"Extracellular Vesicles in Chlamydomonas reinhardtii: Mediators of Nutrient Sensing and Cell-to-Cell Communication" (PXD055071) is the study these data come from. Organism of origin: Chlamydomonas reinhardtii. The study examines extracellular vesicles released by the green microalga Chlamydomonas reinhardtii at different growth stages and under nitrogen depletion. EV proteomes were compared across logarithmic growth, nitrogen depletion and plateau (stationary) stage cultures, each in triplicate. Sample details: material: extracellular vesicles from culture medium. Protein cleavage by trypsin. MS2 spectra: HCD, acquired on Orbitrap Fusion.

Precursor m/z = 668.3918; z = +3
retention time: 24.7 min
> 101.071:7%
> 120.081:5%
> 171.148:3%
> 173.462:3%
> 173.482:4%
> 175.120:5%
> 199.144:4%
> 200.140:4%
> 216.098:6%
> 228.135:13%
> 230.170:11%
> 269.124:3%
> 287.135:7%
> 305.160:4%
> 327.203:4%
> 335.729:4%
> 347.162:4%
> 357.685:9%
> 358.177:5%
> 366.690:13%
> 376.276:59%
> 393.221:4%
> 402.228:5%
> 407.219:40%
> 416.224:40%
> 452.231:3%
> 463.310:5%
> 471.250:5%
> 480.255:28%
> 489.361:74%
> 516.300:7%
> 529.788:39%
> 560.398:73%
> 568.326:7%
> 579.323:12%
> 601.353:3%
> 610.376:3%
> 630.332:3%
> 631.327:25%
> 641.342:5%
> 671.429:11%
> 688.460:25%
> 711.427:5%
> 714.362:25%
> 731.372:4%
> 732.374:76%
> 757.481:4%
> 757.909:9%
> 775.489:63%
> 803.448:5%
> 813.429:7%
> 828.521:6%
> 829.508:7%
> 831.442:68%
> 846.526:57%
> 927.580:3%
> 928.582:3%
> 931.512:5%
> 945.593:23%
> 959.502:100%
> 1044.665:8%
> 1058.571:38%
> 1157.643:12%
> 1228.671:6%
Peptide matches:
#1 [+229.1629]-QSADTVQVVASQALK[+229.1629], high, 99%
Modifications: a TMT 6/10/11-plex tag on the N-terminus and a TMT 6/10/11-plex tag on K15
Elemental formula: C81[13C]8H153N21[15N]2O28
Calculated monoisotopic mass: 2002.1464 Da
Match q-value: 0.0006
Specificity: one end was not made by the enzyme
Identified fragments:
> 101.071:7% (imm. Q)
> 120.081:5% (unassigned)
> 171.148:3% (internal VV-CO)
> 173.462:3% (unassigned)
> 173.482:4% (unassigned)
> 175.120:5% (unassigned)
> 199.144:4% (internal VV)
> 200.140:4% (internal VQ-CO)
> 216.098:6% (internal SQ)
> 228.135:13% (internal VQ)
> 230.170:11% (tag ion)
> 269.124:3% (internal ASQ-H2O)
> 287.135:7% (internal ASQ)
> 305.160:4% (unassigned)
> 327.203:4% (internal VQV)
> 335.729:4% (unassigned)
> 347.162:4% (unassigned)
> 357.685:9% (unassigned)
> 358.177:5% (unassigned)
> 366.690:13% (unassigned)
> 376.276:59% (y1)
> 393.221:4% (unassigned)
> 402.228:5% (unassigned)
> 407.219:40% (unassigned)
> 416.224:40% (unassigned)
> 452.231:3% (unassigned)
> 463.310:5% (unassigned)
> 471.250:5% (unassigned)
> 480.255:28% (unassigned)
> 489.361:74% (y2)
> 516.300:7% (b3)
> 529.788:39% (unassigned)
> 560.398:73% (y3)
> 568.326:7% (unassigned)
> 579.323:12% (unassigned)
> 601.353:3% (unassigned)
> 610.376:3% (unassigned)
> 630.332:3% (unassigned)
> 631.327:25% (b4)
> 641.342:5% (unassigned)
> 671.429:11% (y4-NH3)
> 688.460:25% (y4)
> 711.427:5% (unassigned)
> 714.362:25% (b5-H2O)
> 731.372:4% (unassigned)
> 732.374:76% (b5)
> 757.481:4% (y5-H2O)
> 757.909:9% (unassigned)
> 775.489:63% (y5)
> 803.448:5% (a6)
> 813.429:7% (b6-H2O)
> 828.521:6% (y6-H2O)
> 829.508:7% (y6-NH3)
> 831.442:68% (b6)
> 846.526:57% (y6)
> 927.580:3% (y7-H2O)
> 928.582:3% (y7-H2O iso1)
> 931.512:5% (a7)
> 945.593:23% (y7)
> 959.502:100% (b7)
> 1044.665:8% (y8)
> 1058.571:38% (b8)
> 1157.643:12% (b9)
> 1228.671:6% (b10)